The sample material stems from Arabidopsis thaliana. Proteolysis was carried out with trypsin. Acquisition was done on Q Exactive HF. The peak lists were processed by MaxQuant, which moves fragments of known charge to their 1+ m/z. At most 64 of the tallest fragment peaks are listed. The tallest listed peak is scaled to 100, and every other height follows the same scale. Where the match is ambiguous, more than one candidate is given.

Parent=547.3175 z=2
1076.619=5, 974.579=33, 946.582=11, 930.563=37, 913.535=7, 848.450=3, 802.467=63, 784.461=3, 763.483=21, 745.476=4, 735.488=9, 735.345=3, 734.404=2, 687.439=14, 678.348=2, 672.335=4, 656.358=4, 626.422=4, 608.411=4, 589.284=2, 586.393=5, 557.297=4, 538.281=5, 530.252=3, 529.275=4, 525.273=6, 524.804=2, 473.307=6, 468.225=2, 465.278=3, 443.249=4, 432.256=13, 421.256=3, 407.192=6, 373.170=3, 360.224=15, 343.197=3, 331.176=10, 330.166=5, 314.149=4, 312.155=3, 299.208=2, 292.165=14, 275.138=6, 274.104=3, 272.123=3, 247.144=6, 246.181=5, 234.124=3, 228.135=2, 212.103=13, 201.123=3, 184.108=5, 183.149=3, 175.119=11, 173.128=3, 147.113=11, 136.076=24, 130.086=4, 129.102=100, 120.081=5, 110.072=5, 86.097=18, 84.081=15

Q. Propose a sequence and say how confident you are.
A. YKDTLINVK
Posterior probability: 0.99

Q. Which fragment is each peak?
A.
147.11 y1
246.18 y2
360.22 y3
473.31 y4
586.39 y5
687.44 y6
802.47 y7
930.56 y8
292.17 b2
407.19 b3
734.40 b6
848.45 b7
129.10 y1-H2O
130.09 y1-NH3
343.20 y3-NH3
784.46 y7-H2O
913.54 y8-NH3
275.14 b2-NH3
228.14 int IN
312.16 int DTL-H2O
330.17 int DTL
443.25 int DTLI
84.08 immonium K-NH3
86.10 immonium L/I
136.08 immonium Y